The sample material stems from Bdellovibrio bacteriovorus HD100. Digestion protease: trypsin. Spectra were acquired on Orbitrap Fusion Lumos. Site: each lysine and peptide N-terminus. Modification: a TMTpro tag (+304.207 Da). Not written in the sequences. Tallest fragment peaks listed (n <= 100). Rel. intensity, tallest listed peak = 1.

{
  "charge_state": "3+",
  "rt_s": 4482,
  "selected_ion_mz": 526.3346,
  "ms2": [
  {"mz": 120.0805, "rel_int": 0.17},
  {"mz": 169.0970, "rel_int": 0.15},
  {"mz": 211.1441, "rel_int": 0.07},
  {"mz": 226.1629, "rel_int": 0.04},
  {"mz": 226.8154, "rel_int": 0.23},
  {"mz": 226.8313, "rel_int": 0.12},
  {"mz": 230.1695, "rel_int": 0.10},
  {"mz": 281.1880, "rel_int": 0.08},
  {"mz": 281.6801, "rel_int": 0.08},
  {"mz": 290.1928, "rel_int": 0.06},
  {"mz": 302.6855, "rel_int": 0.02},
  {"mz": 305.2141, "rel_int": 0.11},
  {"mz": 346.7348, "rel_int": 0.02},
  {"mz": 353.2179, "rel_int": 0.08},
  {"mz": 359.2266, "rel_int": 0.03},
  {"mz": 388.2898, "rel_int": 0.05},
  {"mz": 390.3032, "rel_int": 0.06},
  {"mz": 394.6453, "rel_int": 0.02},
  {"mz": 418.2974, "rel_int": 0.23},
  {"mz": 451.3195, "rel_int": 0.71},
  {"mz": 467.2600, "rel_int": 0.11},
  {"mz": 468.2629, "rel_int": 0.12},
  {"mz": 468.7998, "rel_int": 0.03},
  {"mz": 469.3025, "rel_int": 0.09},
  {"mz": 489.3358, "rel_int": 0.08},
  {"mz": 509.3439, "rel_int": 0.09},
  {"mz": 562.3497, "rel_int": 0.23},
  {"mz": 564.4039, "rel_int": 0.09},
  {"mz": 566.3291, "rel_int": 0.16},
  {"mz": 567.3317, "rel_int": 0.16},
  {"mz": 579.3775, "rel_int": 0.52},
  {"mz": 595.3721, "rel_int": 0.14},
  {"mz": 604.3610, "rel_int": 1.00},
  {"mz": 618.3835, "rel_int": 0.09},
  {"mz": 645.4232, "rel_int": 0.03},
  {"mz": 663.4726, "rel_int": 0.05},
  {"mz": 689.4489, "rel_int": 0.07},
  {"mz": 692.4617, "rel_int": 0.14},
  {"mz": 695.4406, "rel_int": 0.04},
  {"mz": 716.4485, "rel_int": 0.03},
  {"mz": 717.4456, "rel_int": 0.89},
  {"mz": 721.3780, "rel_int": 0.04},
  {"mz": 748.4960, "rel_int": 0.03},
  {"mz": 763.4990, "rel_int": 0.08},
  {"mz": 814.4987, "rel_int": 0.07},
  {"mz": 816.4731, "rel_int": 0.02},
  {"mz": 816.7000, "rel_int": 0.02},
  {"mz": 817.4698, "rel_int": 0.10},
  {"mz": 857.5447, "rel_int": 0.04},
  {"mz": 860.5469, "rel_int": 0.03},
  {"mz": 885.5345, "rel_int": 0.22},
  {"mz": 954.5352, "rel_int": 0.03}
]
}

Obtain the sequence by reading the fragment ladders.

The precursor, m/z 526.3346 with charge state 3+, has neutral mass 1575.982 Da.

The y-ion series, read from the C-terminus, with a start of 19.018 (water plus a proton):
y1 451.3195: +432.3017 = K(+304.21)
y2 579.3775: +128.0580 = Q
y3 692.4617: +113.0842 = L/I
y4 763.4990: +71.0373 = A
y5 860.5469: +97.0479 = P
Delta mass, final y ion to intact peptide (MH+): 716.44 = residues left unassigned

b ions: N-terminus first, starting mass one proton (1.007):
b1 418.2974: +417.2901 = L/I with the terminal +304.21
b2 489.3358: +71.0384 = A
b3 604.3610: +115.0252 = D
b4 717.4456: +113.0846 = L/I
b5 814.4987: +97.0531 = P
b6 885.5345: +71.0358 = A
From the last b ion up to MH+ less water: 673.44 = residues left unassigned

Result: LADLPAIQK, 1575.985 Da (calculated). The ladders do not distinguish L from I.

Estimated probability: 0.99
Peak assignments: 451.32 (y1) | 226.16 (y1 2+) | 579.38 (y2) | 290.19 (y2 2+) | 692.46 (y3) | 346.73 (y3 2+) | 763.50 (y4) | 860.55 (y5) | 418.30 (b1) | 489.34 (b2) | 604.36 (b3) | 717.45 (b4) | 814.50 (b5) | 885.53 (b6) | 562.35 (y2-NH3) | 281.68 (y2-NH3 2+) | 390.30 (a1) | 689.45 (a4) | 857.54 (a6) | 169.10 (int. PA) | 211.14 (int. LP) | 305.21 (cleaved tag)